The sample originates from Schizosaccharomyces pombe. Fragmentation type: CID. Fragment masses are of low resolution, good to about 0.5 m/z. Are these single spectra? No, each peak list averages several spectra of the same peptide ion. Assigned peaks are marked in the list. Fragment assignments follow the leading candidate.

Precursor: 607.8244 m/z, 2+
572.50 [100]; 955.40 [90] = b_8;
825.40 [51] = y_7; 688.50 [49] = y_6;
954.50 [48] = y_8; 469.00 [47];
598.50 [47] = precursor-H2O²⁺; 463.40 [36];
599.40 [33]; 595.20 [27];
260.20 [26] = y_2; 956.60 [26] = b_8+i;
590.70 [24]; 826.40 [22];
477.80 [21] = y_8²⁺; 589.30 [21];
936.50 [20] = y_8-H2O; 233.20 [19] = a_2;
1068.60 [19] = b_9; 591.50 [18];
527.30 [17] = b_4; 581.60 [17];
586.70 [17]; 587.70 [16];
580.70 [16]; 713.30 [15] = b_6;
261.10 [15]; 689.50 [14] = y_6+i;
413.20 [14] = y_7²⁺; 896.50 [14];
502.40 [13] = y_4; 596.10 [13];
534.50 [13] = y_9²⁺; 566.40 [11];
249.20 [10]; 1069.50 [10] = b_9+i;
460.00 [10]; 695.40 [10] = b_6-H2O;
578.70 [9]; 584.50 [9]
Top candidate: FIEHGEIELK
Probability: 0.99
Could also be: n/a
Molecular formula: C56H87N13O17 | Theoretical neutral mass: 1213.6343 Da | Source protein: Membrane glycoprotein spo14 (spo14, Q10659) | Order not shown by the fragments: G5-E6, I7-E8